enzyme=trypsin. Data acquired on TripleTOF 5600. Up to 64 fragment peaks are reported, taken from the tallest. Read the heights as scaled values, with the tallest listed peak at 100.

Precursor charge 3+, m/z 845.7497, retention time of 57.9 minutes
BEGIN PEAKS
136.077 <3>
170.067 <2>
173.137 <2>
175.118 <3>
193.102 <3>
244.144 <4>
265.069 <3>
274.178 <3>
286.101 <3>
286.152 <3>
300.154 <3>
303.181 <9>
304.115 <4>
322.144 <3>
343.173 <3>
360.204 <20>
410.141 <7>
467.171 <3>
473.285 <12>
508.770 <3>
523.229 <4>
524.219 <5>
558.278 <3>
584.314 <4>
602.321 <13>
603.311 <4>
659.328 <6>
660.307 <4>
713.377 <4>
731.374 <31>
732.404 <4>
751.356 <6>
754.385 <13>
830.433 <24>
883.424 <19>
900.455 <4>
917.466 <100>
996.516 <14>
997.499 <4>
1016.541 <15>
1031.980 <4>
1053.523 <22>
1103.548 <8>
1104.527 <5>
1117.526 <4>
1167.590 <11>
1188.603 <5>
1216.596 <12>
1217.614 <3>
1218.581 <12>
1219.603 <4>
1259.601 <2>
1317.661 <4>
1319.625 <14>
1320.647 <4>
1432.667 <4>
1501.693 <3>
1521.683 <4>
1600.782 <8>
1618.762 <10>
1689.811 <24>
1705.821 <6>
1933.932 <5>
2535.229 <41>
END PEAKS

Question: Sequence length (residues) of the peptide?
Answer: The peptide has 24 residues.

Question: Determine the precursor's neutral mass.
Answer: In daltons, 2534.227, from (m/z − 1.00728) × 3.

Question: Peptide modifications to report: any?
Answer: Negative.

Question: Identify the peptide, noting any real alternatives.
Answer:
#1 LSRPNADELGYTDSVSVEEIGGAR	0.99

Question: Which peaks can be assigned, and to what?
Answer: 136.077 -> immonium Y, 175.118 -> y1, 286.101 -> internal TDS-H2O, 286.152 -> y3-NH3, 300.154 -> internal ELG, 303.181 -> y3, 304.115 -> internal TDS, 343.173 -> y4-NH3, 360.204 -> y4, 473.285 -> y5, 508.770 -> y10²⁺, 584.314 -> y6-H2O, 602.321 -> y6, 659.328 -> b12²⁺, 731.374 -> y7, 751.356 -> b14-H2O²⁺, 754.385 -> b7, 830.433 -> y8, 883.424 -> b8, 900.455 -> y9-NH3, 917.466 -> y9, 996.516 -> b9, 1016.541 -> y10, 1031.980 -> b19²⁺, 1053.523 -> b10, 1103.548 -> y11, 1188.603 -> a11, 1216.596 -> b11, 1218.581 -> y12, 1317.661 -> b12, 1319.625 -> y13, 1432.667 -> b13, 1501.693 -> b14-H2O, 1600.782 -> b15-H2O, 1618.762 -> b15, 1705.821 -> b16, 1933.932 -> b18, 2535.229 -> parent

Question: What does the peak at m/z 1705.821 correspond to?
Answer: The m/z 1705.821 peak is b16, meaning the first 16 residues (LSRPNADELGYTDSVS), charge 1+.